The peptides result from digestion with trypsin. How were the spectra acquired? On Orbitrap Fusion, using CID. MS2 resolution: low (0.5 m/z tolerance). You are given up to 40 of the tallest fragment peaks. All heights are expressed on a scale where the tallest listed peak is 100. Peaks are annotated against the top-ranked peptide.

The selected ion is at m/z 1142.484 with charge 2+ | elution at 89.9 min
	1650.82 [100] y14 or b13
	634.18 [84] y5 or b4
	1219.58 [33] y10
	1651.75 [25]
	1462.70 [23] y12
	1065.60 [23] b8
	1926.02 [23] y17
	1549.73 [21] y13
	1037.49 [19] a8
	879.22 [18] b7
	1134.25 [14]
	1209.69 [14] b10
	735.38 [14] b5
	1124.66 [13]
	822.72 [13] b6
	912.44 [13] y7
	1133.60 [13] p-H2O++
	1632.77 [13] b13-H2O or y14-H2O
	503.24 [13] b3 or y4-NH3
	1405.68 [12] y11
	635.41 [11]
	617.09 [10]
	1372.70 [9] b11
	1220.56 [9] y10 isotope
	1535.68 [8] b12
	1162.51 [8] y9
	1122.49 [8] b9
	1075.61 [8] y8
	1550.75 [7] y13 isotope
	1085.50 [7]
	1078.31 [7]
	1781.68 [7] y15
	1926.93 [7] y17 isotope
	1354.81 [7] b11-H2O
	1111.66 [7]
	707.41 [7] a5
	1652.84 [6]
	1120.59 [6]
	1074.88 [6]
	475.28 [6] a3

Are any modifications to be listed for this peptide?
Yes (a TMT 6/10/11-plex tag on the N-terminus and carbamidomethylation on C17).

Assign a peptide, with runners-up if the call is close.
[TMT6plex]-EGSMTSGWGSYYDNQGC[Carbamidomethyl]R (0.99)

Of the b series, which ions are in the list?
b5, b6, b7, b8, b9, b10, b11 and b12.

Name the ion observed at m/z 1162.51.
Peak at m/z 1162.51, assigned y9: the last 9 residues (SYYDNQGCR), charge 1+.

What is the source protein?
CUB domain-containing protein (PAPYR_1095, A0ABQ8UVL7), residues 158 to 175.

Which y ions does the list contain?
y7, y8, y9, y10, y11, y12, y13, y15 and y17.